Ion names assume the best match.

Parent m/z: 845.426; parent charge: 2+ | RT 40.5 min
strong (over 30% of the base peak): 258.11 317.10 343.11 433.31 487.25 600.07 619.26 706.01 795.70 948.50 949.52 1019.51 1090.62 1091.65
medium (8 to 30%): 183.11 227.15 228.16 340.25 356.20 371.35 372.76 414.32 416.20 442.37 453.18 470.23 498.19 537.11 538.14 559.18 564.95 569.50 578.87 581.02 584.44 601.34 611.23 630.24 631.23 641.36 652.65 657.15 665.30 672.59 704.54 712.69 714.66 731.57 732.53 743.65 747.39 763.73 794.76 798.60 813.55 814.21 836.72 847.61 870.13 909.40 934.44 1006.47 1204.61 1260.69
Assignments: 228.16 is b(2), 343.11 is b(3), 416.20 is y(4)-NH3, 433.31 is y(4), 470.23 is b(5)-NH3, 487.25 is b(5), 601.34 is y(5)-H2O, 619.26 is y(5), 732.53 is y(6), 836.72 is parent-H2O++, 948.50 is y(8), 949.52 is y(8) M+1, 1019.51 is y(9), 1090.62 is y(10), 1091.65 is y(10) M+1, 1260.69 is y(12)
Interpretation: INDSGLAATDLWSAQK
Assignment confidence: 0.99
Close rivals: none
Elemental formula: C73H116N20O26
Backbone bonds with an ion: 10 of 15
From protein: Major tropism determinant N-terminal domain-containing protein (Ccel_1095, B8HZV4)
Observed mass: 1688.837 Da
Stretches of unproven order: I1-N2, T9-D10, S13-K16

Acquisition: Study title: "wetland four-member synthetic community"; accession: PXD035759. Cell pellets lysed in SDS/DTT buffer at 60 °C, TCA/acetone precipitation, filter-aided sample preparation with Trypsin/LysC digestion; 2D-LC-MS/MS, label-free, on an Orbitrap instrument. Recorded for this sample: organism: Ruminiclostridium cellulolyticum + Desulfovibrio vulgaris + Methanospirillum hungatei + Methanosaeta concilii; strain: H10 + Hildenborough + JF-1 + GP6; material: cells (quad-culture cell pellet); medium: modified VM medium with 10 g/L cellulose. Digest: trypsin. Fragmentation: HCD; instrument: LTQ Orbitrap Elite. Low-resolution MS/MS; allow 0.5 m/z on fragment masses.